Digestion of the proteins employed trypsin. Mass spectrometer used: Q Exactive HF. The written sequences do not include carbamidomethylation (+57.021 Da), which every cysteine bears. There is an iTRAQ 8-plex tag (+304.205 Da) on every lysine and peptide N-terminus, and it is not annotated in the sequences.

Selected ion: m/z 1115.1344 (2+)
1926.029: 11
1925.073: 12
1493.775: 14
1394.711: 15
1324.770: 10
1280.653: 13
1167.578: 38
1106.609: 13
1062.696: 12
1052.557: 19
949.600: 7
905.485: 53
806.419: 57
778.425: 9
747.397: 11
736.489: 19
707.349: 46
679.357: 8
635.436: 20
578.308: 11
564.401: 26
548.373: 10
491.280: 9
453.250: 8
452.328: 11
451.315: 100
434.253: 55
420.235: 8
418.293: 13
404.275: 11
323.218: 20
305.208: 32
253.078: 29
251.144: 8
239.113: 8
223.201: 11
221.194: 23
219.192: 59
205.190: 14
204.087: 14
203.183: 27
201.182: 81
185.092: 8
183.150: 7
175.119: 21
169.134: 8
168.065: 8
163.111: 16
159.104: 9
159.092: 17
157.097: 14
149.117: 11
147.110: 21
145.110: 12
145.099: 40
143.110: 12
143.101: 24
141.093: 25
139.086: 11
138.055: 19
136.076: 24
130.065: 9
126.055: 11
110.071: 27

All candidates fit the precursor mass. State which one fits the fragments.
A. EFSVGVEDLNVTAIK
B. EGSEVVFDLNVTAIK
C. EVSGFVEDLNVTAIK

(B)
b and y ions matched in the spectrum: 12 for A, 18 for B and 12 for C.

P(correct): 0.99
Matched peaks: b1 (434.253) | y1 (451.315) | b2 (491.280) | y2 (564.401) | b3 (578.308) | y3 (635.436) | a4 (679.357) | b4 (707.349) | y4 (736.489) | a5 (778.425) | b5 (806.419) | b6 (905.485) | y6 (949.600) | b7 (1052.557) | y7 (1062.696) | precursor-NH3 2+ (1106.609) | b8 (1167.578) | b9 (1280.653) | y9 (1324.770) | b10 (1394.711) | b11 (1493.775)